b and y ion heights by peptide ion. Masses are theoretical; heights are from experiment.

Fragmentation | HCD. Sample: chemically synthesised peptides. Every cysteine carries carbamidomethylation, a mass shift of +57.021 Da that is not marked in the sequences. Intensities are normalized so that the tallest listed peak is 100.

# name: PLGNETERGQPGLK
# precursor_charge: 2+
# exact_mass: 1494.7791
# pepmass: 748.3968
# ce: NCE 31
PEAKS
• 147.113(17) y1
• 211.144(18) b2
• 260.197(10) y2
• 268.166(20) b3
• 317.218(4) y3
• 382.208(8) b4
• 414.271(100) y4
• 511.251(7) b5
• 541.765(14) b10++
• 590.291(5) b11++
• 599.351(6) y6
• 612.299(1) b6
• 614.818(4) y11++
• 618.802(46) b12++
• 643.328(46) y12++
• 675.344(25) b13++
• 699.870(41) y13++
• 741.341(3) b7
• 755.452(9) y7
• 884.495(5) y8
• 897.442(6) b8
• 954.464(4) b9
• 985.543(17) y9
• 1082.522(80) b10
• 1114.585(8) y10
• 1228.628(7) y11
• 1236.597(13) b12
• 1285.650(47) y12
• 1349.681(13) b13
• 1398.734(10) y13

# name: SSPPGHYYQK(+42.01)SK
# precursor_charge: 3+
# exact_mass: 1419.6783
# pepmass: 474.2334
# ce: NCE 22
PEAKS
• 175.071(16) b2
• 575.288(17) y9++
• 623.814(100) y10++
• 667.330(1) y11++

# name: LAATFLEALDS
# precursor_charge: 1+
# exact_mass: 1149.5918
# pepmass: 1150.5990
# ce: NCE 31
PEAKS
• 185.128(29) b2
• 221.077(7) y2
• 256.166(25) b3
• 334.161(5) y3
• 357.213(34) b4
• 405.198(8) y4
• 504.282(100) b5
• 617.366(40) b6
• 746.408(70) b7
• 817.445(47) b8
• 930.529(5) b9

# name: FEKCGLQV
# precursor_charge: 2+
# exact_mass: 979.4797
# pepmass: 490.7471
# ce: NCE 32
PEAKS
• 118.086(63) y1
• 246.145(25) y2
• 277.118(46) b2
• 311.636(3) b5++
• 368.178(7) b6++
• 405.213(7) b3
• 432.208(8) b7++
• 565.244(13) b4
• 576.281(9) y5
• 622.265(29) b5
• 704.376(100) y6
• 735.349(57) b6
• 833.419(32) y7
• 863.408(16) b7

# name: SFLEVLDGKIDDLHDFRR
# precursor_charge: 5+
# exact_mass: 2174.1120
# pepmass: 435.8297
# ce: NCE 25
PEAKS
• 175.119(8) y1
• 235.108(40) b2
• 239.648(62) y3++
• 281.824(9) y6+++
• 297.161(1) y4++
• 348.192(14) b3
• 365.691(11) y5++
• 422.233(55) y6++
• 438.902(4) y10+++
• 457.909(60) y11+++
• 477.234(19) b4
• 478.288(2) y3
• 479.746(17) y7++
• 496.251(100) y12+++
• 528.275(16) b14+++
• 533.946(70) y13+++
• 537.260(26) y8++
• 566.969(72) y14+++
• 576.303(7) b5
• 593.315(2) y4
• 593.802(59) y9++
• 609.983(32) y15+++
• 647.678(2) y16+++
• 657.849(6) y10++
• 686.360(32) y11++
• 743.873(63) y12++
• 791.909(5) b14++
• 800.416(22) y13++
• 843.458(2) y6

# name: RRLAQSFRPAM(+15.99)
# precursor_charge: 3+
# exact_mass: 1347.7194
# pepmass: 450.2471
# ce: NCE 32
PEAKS
• 157.108(14) b2++
• 166.053(100) y1
• 237.090(11) y2
• 334.143(17) y3
• 356.714(24) b6++
• 430.248(21) b7++
• 497.331(21) b4
• 508.299(12) b8++
• 592.344(35) b10++
• 637.313(23) y5
• 724.345(26) y6

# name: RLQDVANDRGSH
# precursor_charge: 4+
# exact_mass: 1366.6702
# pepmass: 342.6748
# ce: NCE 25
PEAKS
• 156.077(20) y1
• 199.629(4) b3++
• 228.619(4) y4++
• 243.109(1) y2
• 257.143(2) b4++
• 270.192(36) b2
• 286.133(5) y5++
• 300.130(2) y3
• 343.154(39) y6++
• 378.673(100) y7++
• 398.251(14) b3
• 428.207(14) y8++
• 456.231(4) y4
• 485.720(14) y9++
• 513.278(60) b4
• 571.258(6) y5
• 612.346(3) b5
• 685.301(8) y6
• 756.338(11) y7

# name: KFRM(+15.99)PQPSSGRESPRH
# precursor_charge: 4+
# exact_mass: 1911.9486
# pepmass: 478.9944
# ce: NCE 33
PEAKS
• 156.077(5) y1
• 290.157(2) b4++
• 330.173(1) b8+++
• 338.684(8) b5++
• 370.520(8) y10+++
• 402.713(13) b6++
• 409.231(1) y3
• 445.557(1) y12+++
• 496.263(2) y4
• 506.750(8) y9++
• 538.271(1) b9++
• 546.602(9) y14+++
• 555.276(100) y10++
• 586.634(2) b15+++
• 595.625(38) y15+++
• 619.305(1) y11++
• 625.305(1) y5
• 667.832(4) y12++

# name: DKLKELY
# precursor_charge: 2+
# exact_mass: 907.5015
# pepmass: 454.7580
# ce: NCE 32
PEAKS
• 182.081(100) y1
• 244.129(19) b2
• 295.165(17) y2
• 307.679(3) b5++
• 357.213(18) b3
• 364.221(8) b6++
• 397.245(14) y6++
• 424.208(4) y3
• 485.308(9) b4
• 552.303(25) y4
• 614.351(16) b5
• 665.387(37) y5
• 727.435(15) b6
• 793.482(2) y6

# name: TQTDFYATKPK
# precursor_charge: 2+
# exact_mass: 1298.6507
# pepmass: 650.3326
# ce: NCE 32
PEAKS
• 147.113(4) y1
• 230.114(100) b2
• 244.166(52) y2
• 331.161(11) b3
• 372.261(17) y3
• 427.742(3) y7++
• 446.188(7) b4
• 473.308(14) y4
• 485.256(1) y8++
• 535.779(6) y9++
• 544.345(27) y5
• 593.257(3) b5
• 599.809(4) y10++
• 707.409(30) y6
• 756.320(1) b6
• 854.477(22) y7
• 969.504(25) y8
• 1070.552(78) y9

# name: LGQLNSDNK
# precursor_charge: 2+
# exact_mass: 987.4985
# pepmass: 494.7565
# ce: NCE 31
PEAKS
• 147.113(83) y1
• 171.113(42) b2
• 261.156(34) y2
• 299.171(52) b3
• 376.183(13) y3
• 409.704(14) y7++
• 463.215(26) y4
• 577.258(66) y5
• 690.342(92) y6
• 818.400(18) y7
• 875.422(100) y8

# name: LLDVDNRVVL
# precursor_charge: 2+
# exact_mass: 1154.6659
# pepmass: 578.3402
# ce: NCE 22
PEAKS
• 132.102(7) y1
• 227.175(42) b2
• 231.170(20) y2
• 342.202(23) b3
• 413.725(6) b7++
• 441.271(8) b4
• 463.259(42) b8++
• 465.256(2) y8++
• 486.340(1) y4
• 512.793(69) b9++
• 521.798(7) y9++
• 556.298(5) b5
• 600.383(9) y5
• 715.410(30) y6
• 814.478(19) y7
• 826.442(5) b7
• 925.510(39) b8
• 929.505(100) y8
• 1024.579(11) b9
• 1042.589(8) y9